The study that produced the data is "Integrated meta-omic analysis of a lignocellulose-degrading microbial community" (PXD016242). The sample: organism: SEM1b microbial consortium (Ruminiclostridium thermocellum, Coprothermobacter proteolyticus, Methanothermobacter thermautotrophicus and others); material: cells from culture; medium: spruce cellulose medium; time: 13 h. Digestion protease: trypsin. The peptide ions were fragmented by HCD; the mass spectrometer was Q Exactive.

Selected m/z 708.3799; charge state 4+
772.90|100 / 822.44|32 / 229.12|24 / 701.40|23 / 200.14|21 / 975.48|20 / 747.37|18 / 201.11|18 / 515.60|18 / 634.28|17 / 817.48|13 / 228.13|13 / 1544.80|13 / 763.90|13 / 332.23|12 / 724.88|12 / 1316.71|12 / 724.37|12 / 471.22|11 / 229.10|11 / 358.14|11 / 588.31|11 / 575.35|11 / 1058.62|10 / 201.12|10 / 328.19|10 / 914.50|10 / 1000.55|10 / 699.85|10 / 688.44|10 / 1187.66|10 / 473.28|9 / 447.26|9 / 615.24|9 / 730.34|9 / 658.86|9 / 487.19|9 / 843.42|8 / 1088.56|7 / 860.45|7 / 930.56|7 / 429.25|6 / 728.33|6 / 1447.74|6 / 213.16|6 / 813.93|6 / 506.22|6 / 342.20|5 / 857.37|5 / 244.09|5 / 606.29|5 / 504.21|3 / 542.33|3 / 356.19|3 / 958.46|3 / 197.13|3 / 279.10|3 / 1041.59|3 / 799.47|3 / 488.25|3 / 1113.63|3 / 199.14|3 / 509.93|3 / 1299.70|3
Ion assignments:
332.23 y(3) +GKK
447.26 y(4) +D
575.35 y(5) +K
688.44 y(6) +I
817.48 y(7) +E
930.56 y(8) +I
1058.62 y(9) +Q
1187.66 y(10) +E
1316.71 y(11) +E
658.86 y(11)(2+)
1447.74 y(12) +M
724.37 y(12)(2+)
1544.80 y(13) +P
772.90 y(13)(2+)
515.60 y(13)(3+)
822.44 y(14)(2+) +V
228.13 b(2) +NL
356.19 b(3) +Q
471.22 b(4) +D
634.28 b(5) +Y
747.37 b(6) +I
860.45 b(7) +L
975.48 b(8) +D
1088.56 b(9) +I
429.25 y(4)-18
799.47 y(7)-18
1041.59 y(9)-17
763.90 y(13)-18(2+)
813.93 y(14)-17(2+)
730.34 b(6)-17
843.42 b(7)-17
958.46 b(8)-17
200.14 a(2)
606.29 a(5)
197.13 internal VP
199.14 internal VV
201.11 internal PM-28
201.12 internal LD-28
213.16 internal IV
229.10 internal PM
229.12 internal LD
244.09 internal QD
279.10 internal DY
328.19 internal DIV
342.20 internal ILD
358.14 internal PME
487.19 internal PMEE
615.24 internal PMEEQ
728.33 internal PMEEQI
724.88 y(12)(2+) M+1
Best match: NLQDYILDIVVPMEEQIEIKDGKK
Estimated probability: 0.99
Alternative assignments: none
Modified residues: none
Formula: C126H208N30O41S
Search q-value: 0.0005
Protein match: Transcription termination/antitermination protein NusG (nusG, A3DIY9)
Protein's organism: Acetivibrio thermocellus
Measured neutral mass: 2829.490 Da
Residues whose order the peaks leave open: N1-L2, G22-K24